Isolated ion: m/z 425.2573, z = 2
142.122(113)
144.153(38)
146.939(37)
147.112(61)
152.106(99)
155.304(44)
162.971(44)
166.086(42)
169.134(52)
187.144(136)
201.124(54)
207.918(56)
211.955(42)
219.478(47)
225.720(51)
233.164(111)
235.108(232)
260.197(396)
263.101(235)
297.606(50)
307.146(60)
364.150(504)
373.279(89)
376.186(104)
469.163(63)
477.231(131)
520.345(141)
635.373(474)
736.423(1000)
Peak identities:
- y1+ +K, 147.112
- y2+ +L, 260.197
- y3+ +I, 373.279
- y4+ +F, 520.345
- y5+ +D, 635.373
- y6+ +T, 736.423
- b4+, 477.231
- a2+, 187.144
- internal DF-CO, 235.108
- internal DF, 263.101
- internal TDF, 364.150
- internal DFI, 376.186
Suggested sequence: LTDFILK, probability 98%
Modifications: none
Chemical formula: C41H68N8O11
Mass error: -0.8 ppm
Intensity explained: 78%
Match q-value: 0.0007
Precursor neutral mass: 848.500 Da
Residues whose order the peaks leave open: none

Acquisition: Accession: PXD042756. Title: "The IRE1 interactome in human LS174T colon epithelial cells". The specimen is from Homo sapiens. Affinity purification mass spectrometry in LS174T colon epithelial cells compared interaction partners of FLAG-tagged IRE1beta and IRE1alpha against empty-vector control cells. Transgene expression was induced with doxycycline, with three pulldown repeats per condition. The sample: strain: LS174T; material: colon epithelial cell line. Protease for the digest: trypsin. Spectrometer: Q Exactive. Fragments with a clear isotope pattern were recalculated as singly charged ions.